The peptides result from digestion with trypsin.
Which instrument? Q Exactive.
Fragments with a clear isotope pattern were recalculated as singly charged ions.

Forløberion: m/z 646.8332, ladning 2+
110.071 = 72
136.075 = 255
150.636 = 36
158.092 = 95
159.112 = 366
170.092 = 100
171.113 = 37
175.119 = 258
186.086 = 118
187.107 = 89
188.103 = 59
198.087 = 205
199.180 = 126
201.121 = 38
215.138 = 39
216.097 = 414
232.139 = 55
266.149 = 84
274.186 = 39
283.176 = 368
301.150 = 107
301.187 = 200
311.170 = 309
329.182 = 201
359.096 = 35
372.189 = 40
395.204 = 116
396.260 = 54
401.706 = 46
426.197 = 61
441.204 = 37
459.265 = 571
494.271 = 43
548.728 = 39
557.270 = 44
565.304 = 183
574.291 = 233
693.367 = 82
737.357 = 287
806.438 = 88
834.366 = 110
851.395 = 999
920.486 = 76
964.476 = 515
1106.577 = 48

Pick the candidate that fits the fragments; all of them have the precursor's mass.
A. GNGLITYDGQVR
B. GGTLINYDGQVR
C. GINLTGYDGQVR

Option B. Compare the matched b and y ions: 5 for A, 10 for B and 6 for C.

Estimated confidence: 99%
Annotation: 851.40 = y7, 459.27 = y4, 964.48 = y8, 216.10 = b3, 311.17 = b4-H2O, 737.36 = y6, 175.12 = y1, 136.08 = imm Y, 574.29 = y5, 198.09 = b3-H2O, 329.18 = b4, 301.19 = a4, 186.09 = int(GQ), 834.37 = y7-NH3, 158.09 = y1-NH3, 426.20 = y7^2, 188.10 = a3, 557.27 = y5-NH3, 215.14 = int(TL), 274.19 = y2